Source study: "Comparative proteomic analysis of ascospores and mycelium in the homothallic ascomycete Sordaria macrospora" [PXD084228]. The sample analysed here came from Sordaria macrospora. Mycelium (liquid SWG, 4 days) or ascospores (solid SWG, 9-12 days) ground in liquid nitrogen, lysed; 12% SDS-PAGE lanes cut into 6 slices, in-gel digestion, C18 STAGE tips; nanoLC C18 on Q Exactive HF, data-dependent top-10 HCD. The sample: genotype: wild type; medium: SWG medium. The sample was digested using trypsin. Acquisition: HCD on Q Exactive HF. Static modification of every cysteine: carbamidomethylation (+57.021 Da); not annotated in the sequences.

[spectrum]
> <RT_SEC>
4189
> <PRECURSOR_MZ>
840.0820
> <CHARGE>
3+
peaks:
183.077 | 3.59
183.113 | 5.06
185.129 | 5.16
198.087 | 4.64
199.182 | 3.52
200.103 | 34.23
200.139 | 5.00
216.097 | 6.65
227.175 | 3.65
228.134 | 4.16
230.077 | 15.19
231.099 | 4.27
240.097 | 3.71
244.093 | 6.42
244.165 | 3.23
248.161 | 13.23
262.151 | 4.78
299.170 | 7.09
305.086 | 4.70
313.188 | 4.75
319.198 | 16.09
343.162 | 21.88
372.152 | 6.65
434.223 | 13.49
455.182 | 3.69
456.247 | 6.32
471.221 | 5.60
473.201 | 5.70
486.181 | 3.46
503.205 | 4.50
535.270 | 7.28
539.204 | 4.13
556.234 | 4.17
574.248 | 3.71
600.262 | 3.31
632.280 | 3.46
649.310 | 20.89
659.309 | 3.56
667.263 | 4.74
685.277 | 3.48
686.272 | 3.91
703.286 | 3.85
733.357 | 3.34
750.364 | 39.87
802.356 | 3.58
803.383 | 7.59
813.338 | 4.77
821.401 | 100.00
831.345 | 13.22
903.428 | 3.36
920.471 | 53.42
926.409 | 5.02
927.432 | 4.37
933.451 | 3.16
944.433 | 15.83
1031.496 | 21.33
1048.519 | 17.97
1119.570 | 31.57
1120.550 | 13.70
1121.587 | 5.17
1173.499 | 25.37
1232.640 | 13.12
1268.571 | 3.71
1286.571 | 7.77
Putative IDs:
* GDAQTTEQINDILAQVATNTDATK - near certain, 99%
Mods: none; Chemical formula: C103H172N30O43; Monoisotopic mass: 2517.2195 Da; Precursor error: +1.9 ppm; Explained intensity: 88%; Bond coverage: 19 of 23; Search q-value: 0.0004; Precursor neutral mass: 2517.224 Da; Stretches of unproven order: G1-A3, N10-D11, T23-K24
Assigned peaks: int(LA) (185.13), int(IL-CO) (199.18), int(AQ) (200.10), int(IN-CO) (200.14), a3 (216.10), int(IL) (227.18), int(IN) (228.13), int(ND) (230.08), int(TE) (231.10), b3 (244.09), y2 (248.16), int(AQV) (299.17), int(LAQ) (313.19), y3 (319.20), int(IND) (343.16), b4 (372.15), y4 (434.22), b5-H2O (455.18), int(INDI) (456.25), int(QIND) (471.22), b5 (473.20), y5 (535.27), b6-H2O (556.23), b6 (574.25), y6-NH3 (632.28), y6 (649.31), b7-H2O (685.28), b7-NH3 (686.27), b7 (703.29), y7 (750.36), y8-H2O (803.38), b8-H2O (813.34), y8 (821.40), b8 (831.35), y9-NH3 (903.43), y9 (920.47), b9-H2O (926.41), b9 (944.43), y10-NH3 (1031.50), y10 (1048.52), y11 (1119.57), b11 (1173.50), y12 (1232.64), b12-H2O (1268.57), b12 (1286.57)